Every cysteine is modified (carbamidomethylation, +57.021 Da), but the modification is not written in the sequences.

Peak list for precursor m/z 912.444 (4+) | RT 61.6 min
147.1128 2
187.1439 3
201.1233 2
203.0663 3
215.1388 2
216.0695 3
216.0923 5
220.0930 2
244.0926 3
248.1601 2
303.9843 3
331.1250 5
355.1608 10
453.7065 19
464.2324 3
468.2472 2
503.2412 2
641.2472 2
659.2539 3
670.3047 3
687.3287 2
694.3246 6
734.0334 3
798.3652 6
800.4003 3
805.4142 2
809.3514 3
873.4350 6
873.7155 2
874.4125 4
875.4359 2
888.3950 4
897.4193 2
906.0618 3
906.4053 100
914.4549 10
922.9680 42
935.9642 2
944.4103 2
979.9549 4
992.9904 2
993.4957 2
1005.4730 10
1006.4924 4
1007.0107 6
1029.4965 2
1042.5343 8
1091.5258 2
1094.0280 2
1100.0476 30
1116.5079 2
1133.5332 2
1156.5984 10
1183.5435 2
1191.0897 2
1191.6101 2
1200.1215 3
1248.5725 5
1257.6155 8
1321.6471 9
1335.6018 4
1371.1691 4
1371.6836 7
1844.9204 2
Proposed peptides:
1. TLNPEHLGQGGVQREEVPAADLSDQVPDTESETK	99%
Calculated monoisotopic mass: 3645.7394 Da | From protein: Complement C3 (C3, Q2UVX4) | Position in protein: 945-978 | Species: Bos taurus | Neutral mass: 3645.747 Da | Order not shown by the fragments: T1-L2, N3-L7, G8-E16, P18-A19, T29-E30, S31-E32
Peaks accounted for:
y1	147.1128
a2	187.1439
LS internal	201.1233
SD internal	203.0663
b2	215.1388
DQ internal	244.0926
y2	248.1601
SDQ internal	331.1250
PAAD internal	355.1608
y8++	453.7065
y4	464.2324
PAADL internal	468.2472
y9++	503.2412
PDTESE internal	659.2539
y6	694.3246
b23+++	800.4003
b7	805.4142
y7	809.3514
b16++	873.4350
y8-H2O	888.3950
y8	906.4053
b26+++	914.4549
b17++	922.9680
y9	1005.4730
b19++	1007.0107
b20++	1042.5343
b21-NH3++	1091.5258
b21++	1100.0476
y10-NH3	1116.5079
y10	1133.5332
b22++	1156.5984
b23-H2O++	1191.0897
y11	1248.5725
b24++	1257.6155
b25++	1321.6471
y12	1335.6018
b26++	1371.1691
b17	1844.9204

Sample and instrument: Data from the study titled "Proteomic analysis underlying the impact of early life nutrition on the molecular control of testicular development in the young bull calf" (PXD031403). Source organism: Bos taurus. Sample conditions: material: testes parenchyma. Digestion enzyme: trypsin. Spectra were recorded on Q Exactive using HCD fragmentation.